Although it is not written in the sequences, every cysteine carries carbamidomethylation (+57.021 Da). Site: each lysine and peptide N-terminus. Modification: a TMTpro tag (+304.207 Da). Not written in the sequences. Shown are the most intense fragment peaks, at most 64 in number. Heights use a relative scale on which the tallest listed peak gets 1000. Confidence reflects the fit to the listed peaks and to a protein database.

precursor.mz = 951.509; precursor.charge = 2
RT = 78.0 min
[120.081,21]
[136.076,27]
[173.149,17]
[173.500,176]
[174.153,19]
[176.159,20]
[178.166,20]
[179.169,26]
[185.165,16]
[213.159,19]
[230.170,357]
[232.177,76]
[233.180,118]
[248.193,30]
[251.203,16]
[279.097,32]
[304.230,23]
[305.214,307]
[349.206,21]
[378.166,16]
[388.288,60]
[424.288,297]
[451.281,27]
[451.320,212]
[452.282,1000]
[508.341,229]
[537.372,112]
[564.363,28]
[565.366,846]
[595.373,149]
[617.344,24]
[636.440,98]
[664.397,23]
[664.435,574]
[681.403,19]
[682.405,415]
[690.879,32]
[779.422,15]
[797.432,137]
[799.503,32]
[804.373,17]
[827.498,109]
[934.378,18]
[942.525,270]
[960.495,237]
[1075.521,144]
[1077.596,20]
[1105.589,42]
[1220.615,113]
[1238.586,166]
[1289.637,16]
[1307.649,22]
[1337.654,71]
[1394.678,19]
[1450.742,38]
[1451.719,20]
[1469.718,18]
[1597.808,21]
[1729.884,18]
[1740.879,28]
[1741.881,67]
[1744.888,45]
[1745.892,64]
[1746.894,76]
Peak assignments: 451.320 (y(1)); 508.341 (y(2)); 595.373 (y(3)); 682.405 (y(4)); 797.432 (y(5)); 960.495 (y(6)); 1075.521 (y(7)); 1238.586 (y(8)); 1337.654 (y(9)); 1450.742 (y(10)); 452.282 (b(1)); 565.366 (b(2)); 664.435 (b(3)); 827.498 (b(4)); 942.525 (b(5)); 1105.589 (b(6)); 1220.615 (b(7)); 1307.649 (b(8)); 1394.678 (b(9)); 664.397 (y(4)-H2O); 779.422 (y(5)-H2O); 1289.637 (b(8)-H2O); 424.288 (a(1)); 537.372 (a(2)); 636.440 (a(3)); 799.503 (a(4)); 1077.596 (a(6)); 185.165 (int. LV-CO); 213.159 (int. LV); 279.097 (int. YD); 378.166 (int. VYD); 120.081 (immonium F); 136.076 (immonium Y); 305.214 (whole tag)
Call: FLVYDYDSSGK - 0.99
Molecular formula: C76[13C]14H134N14[15N]4O26; Calculated monoisotopic mass: 1901.0068 Da; Matched intensity: 80%; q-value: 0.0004; Organism: Rattus norvegicus

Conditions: The sample was prepared from Rattus norvegicus. Sample details: material: whole brain. Proteins were subjected to digestion with trypsin. Run on Orbitrap Fusion, fragmented with HCD.